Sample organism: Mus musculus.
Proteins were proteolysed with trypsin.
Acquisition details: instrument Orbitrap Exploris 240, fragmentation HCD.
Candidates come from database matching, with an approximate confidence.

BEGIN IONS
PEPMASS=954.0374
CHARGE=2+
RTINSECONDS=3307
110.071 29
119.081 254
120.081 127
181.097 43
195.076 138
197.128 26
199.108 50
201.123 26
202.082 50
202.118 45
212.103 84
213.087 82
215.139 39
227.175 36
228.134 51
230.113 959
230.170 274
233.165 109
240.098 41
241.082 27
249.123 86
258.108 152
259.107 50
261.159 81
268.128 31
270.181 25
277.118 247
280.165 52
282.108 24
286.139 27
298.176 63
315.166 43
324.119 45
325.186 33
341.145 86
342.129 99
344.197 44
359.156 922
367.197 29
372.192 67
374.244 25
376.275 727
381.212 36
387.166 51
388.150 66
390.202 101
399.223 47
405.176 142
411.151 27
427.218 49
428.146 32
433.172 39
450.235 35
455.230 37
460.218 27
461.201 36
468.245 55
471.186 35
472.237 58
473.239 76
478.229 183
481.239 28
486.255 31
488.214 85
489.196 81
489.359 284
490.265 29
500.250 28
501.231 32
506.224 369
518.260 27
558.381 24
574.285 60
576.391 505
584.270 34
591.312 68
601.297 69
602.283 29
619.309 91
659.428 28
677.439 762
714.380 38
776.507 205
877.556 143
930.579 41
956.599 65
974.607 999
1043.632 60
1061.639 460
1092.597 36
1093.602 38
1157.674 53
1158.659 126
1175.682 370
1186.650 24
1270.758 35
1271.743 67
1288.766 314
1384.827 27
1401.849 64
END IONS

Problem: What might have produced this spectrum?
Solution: TQEFILNSPTVTSIK(tmt), probability 99%

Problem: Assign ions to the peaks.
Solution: 120.081 imm. F, 181.097 internal-PT-18, 199.108 internal-PT, 201.123 internal-TV, 202.082 internal-NS, 202.118 a_2, 212.103 b_2-18, 213.087 b_2-17, 227.175 internal-IL, 228.134 internal-LN, 230.113 b_2, 230.170 tag ion, 233.165 internal-FI-28, 240.098 internal-QE-18, 249.123 internal-EF-28, 258.108 internal-QE, 259.107 internal-EF-18, 261.159 internal-FI, 268.128 internal-SPT-18, 277.118 internal-EF, 280.165 internal-PTV-18, 286.139 internal-SPT, 298.176 internal-PTV, 315.166 internal-LNS, 341.145 b_3-18, 342.129 b_3-17, 359.156 b_3, 372.192 internal-EFI-18, 374.244 internal-FIL, 376.275 y_1, 387.166 internal-QEF-18, 390.202 internal-EFI, 399.223 internal-PTVT, 405.176 internal-QEF, 478.229 a_4, 486.255 internal-PTVTS, 488.214 b_4-18, 489.196 b_4-17, 489.359 y_2, 506.224 b_4, 518.260 internal-QEFI, 558.381 y_3-18, 576.391 y_3, 591.312 a_5, 601.297 b_5-18, 602.283 b_5-17, 619.309 b_5, 659.428 y_4-18, 677.439 y_4, 714.380 b_6-18, 776.507 y_5, 877.556 y_6, 956.599 y_7-18, 974.607 y_7, 1043.632 y_8-18, 1061.639 y_8, 1157.674 y_9-18, 1158.659 y_9-17, 1175.682 y_9, 1270.758 y_10-18, 1271.743 y_10-17, 1288.766 y_10, 1384.827 y_11-17, 1401.849 y_11

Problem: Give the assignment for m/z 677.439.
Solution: Peak m/z 677.439 -> y_4: the last 4 residues (TSIK), charge 1+.

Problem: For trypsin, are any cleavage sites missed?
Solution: Missed cleavages: none.

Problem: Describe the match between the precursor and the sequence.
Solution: With a calculated m/z of 954.0380, the error comes to -0.6 ppm.